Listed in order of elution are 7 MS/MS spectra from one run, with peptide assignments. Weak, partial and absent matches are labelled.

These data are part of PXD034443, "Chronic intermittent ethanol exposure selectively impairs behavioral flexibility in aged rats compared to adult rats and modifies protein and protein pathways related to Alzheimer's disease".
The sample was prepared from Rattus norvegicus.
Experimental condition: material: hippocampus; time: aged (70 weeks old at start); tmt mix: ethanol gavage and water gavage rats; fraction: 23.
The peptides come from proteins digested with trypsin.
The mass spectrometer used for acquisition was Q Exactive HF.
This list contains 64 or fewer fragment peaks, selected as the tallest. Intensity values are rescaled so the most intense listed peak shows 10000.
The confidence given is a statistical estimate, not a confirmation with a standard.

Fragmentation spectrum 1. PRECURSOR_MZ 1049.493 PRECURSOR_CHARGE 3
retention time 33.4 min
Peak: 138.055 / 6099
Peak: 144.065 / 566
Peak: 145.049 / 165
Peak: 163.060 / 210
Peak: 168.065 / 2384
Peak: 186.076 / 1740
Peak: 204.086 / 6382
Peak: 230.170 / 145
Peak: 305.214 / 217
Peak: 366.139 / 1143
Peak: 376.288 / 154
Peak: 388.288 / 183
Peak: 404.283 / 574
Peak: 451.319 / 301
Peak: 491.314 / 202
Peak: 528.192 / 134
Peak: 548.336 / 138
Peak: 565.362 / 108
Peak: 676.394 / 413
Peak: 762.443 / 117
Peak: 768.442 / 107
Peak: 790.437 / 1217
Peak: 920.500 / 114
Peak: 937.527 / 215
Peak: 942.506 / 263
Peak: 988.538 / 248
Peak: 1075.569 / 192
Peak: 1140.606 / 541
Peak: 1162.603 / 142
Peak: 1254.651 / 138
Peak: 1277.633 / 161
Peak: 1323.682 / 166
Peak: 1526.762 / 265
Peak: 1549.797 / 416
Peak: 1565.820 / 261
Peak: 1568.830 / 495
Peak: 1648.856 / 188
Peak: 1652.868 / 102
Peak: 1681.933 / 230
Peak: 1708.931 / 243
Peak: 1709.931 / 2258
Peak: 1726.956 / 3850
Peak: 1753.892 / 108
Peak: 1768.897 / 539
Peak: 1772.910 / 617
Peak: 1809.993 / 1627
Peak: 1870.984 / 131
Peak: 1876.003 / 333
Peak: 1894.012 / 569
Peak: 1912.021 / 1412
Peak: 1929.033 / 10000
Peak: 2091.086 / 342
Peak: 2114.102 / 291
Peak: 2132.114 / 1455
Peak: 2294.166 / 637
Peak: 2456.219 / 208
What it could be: no reliable match
Observed mass: 3145.457 Da

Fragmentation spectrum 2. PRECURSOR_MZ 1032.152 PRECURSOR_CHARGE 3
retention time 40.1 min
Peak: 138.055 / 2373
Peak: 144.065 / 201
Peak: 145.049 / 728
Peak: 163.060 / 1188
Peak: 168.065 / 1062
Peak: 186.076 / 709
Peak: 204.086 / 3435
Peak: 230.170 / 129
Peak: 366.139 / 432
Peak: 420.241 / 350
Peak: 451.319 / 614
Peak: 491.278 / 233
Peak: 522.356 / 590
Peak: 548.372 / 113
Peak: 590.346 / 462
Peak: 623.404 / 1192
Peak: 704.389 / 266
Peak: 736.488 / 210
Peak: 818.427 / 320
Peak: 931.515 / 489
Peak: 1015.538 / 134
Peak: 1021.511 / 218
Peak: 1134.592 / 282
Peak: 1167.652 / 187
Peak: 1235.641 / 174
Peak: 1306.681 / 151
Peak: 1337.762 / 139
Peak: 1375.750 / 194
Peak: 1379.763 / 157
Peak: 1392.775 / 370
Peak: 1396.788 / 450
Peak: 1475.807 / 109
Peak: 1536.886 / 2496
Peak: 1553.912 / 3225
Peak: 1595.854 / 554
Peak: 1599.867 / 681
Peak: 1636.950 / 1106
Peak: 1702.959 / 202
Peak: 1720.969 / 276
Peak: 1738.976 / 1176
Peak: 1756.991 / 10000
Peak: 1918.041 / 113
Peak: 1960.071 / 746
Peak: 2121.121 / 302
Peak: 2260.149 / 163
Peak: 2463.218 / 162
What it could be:
1) (tmtpro)-DAVNN(HexNAc2Hex7)ITAK(tmtpro) - high
Calculated monoisotopic mass: 3093.4355 Da
Observed mass: 3093.434 Da
Peak annotations: {"HexNAc fragment": 138.055, "HexNAc fragment": 144.065, "HexNAc-2H2O": 168.065, "HexNAc-H2O": 186.076, "HexNAc": 204.086, "HexHexNAc": 366.139, "b1": 420.241, "y1": 451.319, "b2": 491.278, "y2": 522.356, "b3": 590.346, "y3": 623.404, "b4": 704.389, "y4": 736.488, "b5": 818.427, "b6": 931.515, "b7-NH3": 1015.538, "Y0": 1553.912, "Y1": 1756.991, "Y2": 1960.071}

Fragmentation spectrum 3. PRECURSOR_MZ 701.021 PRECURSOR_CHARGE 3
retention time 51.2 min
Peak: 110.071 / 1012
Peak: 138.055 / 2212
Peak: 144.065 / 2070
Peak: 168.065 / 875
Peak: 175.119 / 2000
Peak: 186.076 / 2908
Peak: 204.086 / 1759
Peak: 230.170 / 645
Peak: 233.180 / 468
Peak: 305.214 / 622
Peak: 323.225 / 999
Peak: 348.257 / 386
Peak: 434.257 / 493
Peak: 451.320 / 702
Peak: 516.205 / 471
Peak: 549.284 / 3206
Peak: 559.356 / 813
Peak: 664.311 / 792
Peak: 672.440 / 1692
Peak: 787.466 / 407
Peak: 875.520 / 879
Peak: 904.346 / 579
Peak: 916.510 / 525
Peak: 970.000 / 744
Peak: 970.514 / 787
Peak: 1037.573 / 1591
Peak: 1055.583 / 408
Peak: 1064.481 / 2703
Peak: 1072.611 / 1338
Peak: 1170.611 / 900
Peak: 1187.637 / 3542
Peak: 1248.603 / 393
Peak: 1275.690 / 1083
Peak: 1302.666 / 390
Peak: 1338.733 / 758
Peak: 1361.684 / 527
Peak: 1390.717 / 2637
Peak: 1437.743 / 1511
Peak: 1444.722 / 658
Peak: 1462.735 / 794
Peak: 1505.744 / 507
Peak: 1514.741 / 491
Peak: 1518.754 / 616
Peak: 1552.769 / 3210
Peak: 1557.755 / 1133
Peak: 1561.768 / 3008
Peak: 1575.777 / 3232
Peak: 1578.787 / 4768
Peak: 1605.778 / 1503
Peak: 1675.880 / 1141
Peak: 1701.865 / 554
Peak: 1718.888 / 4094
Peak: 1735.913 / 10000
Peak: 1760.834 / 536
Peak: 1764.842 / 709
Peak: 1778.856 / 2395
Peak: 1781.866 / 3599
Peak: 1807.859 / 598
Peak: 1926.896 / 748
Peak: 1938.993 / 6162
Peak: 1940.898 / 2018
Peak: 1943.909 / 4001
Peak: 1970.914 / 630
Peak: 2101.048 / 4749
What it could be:
1) (tmtpro)-EDDREDIALT(O-HexNAc1Hex1)VR - high
Calculated monoisotopic mass: 2100.0395 Da
Observed mass: 2100.041 Da
Peak annotations: {"HexNAc fragment": 138.055, "HexNAc fragment": 144.065, "HexNAc-2H2O": 168.065, "y1": 175.119, "HexNAc-H2O": 186.076, "HexNAc": 204.086, "intact tag": 305.214, "b1": 434.257, "internal-DDRE": 516.205, "b2": 549.284, "y5": 559.356, "b3": 664.311, "y6": 672.440, "y7": 787.466, "y8": 916.510, "Y1^2+": 970.000, "y9-NH3": 1055.583, "b6": 1064.481, "y9": 1072.611, "y10-NH3": 1170.611, "y10": 1187.637, "b8": 1248.603, "y11": 1302.666, "b9": 1361.684, "b10-H2O": 1444.722, "b10": 1462.735, "Y0": 1735.913, "Y1": 1938.993, "prec": 2101.048}

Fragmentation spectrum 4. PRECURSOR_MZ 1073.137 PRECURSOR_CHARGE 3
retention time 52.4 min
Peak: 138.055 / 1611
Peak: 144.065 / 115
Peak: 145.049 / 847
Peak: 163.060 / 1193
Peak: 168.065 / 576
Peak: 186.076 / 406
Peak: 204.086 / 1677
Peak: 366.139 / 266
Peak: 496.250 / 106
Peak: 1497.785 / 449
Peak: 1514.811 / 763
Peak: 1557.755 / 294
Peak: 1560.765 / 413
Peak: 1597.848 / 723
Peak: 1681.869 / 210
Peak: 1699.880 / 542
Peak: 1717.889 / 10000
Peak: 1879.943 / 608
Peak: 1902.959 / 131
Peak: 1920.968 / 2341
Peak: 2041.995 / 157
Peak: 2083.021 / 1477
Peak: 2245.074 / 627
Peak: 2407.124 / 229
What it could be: no peptide assigned
Observed mass: 3216.389 Da

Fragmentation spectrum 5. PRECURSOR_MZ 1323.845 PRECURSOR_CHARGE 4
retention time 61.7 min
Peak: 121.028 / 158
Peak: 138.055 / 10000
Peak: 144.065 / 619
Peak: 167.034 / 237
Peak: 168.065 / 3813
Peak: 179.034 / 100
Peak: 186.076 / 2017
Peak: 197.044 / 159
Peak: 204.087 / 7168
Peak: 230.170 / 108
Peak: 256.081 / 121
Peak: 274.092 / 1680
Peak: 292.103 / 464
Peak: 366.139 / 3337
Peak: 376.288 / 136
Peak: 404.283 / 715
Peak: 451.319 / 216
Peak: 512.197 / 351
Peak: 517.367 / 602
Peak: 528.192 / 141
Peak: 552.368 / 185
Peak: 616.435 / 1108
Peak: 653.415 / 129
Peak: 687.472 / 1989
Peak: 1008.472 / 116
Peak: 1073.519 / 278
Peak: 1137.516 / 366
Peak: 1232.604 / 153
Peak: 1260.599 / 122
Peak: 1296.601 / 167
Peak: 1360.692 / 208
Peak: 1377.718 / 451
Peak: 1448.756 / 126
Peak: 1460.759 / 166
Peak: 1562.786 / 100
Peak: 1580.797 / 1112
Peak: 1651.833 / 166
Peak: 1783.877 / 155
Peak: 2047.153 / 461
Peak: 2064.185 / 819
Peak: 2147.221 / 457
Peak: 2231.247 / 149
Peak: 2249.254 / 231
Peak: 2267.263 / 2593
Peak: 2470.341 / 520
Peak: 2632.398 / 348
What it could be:
1) (tmtpro)-VLVAPPSEEANTTK(tmtpro), glycosylated (about 3227 Da of glycan, composition uncertain), taking the precursor as the M+1 isotope peak - high
Observed mass: 5291.351 Da
Peak annotations: {"HexNAc fragment": 138.055, "HexNAc fragment": 144.065, "HexNAc-2H2O": 168.065, "HexNAc-H2O": 186.076, "HexNAc": 204.087, "NeuAc-H2O": 274.092, "NeuAc": 292.103, "HexHexNAc": 366.139, "a1": 376.288, "b1": 404.283, "y1": 451.319, "HexHexNAcFuc": 512.197, "b2": 517.367, "Hex2HexNAc": 528.192, "y2": 552.368, "b3": 616.435, "y3": 653.415, "b4": 687.472, "y10-NH3": 1360.692, "y10": 1377.718, "y11": 1448.756, "Y0": 2064.185, "Y1": 2267.263, "Y2": 2470.341, "Y3": 2632.398}

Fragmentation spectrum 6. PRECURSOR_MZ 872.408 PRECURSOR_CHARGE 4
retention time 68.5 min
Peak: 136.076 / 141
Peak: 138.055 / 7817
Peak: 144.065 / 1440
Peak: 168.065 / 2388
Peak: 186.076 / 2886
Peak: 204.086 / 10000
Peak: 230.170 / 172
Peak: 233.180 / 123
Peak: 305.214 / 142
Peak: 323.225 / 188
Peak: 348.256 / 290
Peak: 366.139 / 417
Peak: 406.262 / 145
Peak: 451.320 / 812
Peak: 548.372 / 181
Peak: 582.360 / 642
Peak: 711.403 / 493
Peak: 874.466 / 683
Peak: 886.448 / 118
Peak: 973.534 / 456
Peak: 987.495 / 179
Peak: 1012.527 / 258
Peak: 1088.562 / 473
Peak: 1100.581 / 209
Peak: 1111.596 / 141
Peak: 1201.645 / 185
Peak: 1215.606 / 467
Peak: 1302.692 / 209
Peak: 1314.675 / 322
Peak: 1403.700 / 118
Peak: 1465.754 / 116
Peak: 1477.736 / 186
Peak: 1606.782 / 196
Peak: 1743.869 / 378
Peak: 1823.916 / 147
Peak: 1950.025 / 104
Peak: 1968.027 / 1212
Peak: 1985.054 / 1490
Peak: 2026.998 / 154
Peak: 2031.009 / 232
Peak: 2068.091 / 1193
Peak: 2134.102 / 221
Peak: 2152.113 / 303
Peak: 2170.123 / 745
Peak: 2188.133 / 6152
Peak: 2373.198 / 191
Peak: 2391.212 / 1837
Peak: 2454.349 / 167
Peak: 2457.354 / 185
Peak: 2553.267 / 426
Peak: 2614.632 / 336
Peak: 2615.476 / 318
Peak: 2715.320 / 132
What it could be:
1) (tmtpro)-TN(HexNAc5Hex3)YTIDVYEMK(tmtpro) - high
Calculated monoisotopic mass: 3485.6026 Da
Observed mass: 3485.603 Da
Peak annotations: {"Imm-Y": 136.076, "HexNAc fragment": 138.055, "HexNAc fragment": 144.065, "HexNAc-2H2O": 168.065, "HexNAc-H2O": 186.076, "HexNAc": 204.086, "intact tag": 305.214, "HexHexNAc": 366.139, "b1": 406.262, "y1": 451.320, "y2": 582.360, "y3": 711.403, "y4": 874.466, "y5": 973.534, "b6": 1012.527, "y6": 1088.562, "b7": 1111.596, "y7": 1201.645, "y8": 1302.692, "b9": 1403.700, "y9": 1465.754, "Y0": 1985.054, "Y1": 2188.133, "Y2": 2391.212, "Y3": 2553.267, "Y4": 2715.320}

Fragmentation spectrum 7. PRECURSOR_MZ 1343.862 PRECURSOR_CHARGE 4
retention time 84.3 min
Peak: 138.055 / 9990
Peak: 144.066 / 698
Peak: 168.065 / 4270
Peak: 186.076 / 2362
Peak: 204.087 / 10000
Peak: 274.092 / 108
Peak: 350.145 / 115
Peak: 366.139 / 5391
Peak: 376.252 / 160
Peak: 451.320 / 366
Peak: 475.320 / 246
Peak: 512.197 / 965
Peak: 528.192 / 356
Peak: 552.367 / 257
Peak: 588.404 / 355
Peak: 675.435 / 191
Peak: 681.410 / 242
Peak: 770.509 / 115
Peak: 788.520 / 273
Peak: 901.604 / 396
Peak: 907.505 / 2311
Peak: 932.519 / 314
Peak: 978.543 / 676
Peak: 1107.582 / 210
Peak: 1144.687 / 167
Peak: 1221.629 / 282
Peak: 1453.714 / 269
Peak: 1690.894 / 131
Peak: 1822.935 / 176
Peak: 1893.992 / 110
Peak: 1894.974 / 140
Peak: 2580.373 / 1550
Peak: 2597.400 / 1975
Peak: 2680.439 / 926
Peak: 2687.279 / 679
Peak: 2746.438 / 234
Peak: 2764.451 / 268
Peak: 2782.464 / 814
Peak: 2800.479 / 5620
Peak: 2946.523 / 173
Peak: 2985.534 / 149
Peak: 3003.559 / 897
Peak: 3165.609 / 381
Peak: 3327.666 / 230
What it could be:
1) (tmtpro)-AVISLLNETMNEAPEETK(tmtpro) carrying about 2774 Da of N-glycan of unsettled composition, taking the precursor as the M+1 isotope peak - high
Observed mass: 5371.419 Da
Peak annotations: {"HexNAc fragment": 138.055, "HexNAc fragment": 144.066, "HexNAc-2H2O": 168.065, "HexNAc-H2O": 186.076, "HexNAc": 204.087, "NeuAc-H2O": 274.092, "HexHexNAc": 366.139, "b1": 376.252, "y1": 451.320, "b2": 475.320, "HexHexNAcFuc": 512.197, "Hex2HexNAc": 528.192, "y2": 552.367, "b3": 588.404, "b4": 675.435, "y3": 681.410, "b5-H2O": 770.509, "b5": 788.520, "b6": 901.604, "y5": 907.505, "y6": 978.543, "y7": 1107.582, "b8": 1144.687, "y8": 1221.629, "y10": 1453.714, "b13": 1690.894, "Y0": 2597.400, "Y1": 2800.479, "Y1+Fuc": 2946.523, "Y2": 3003.559, "Y3": 3165.609, "Y4": 3327.666}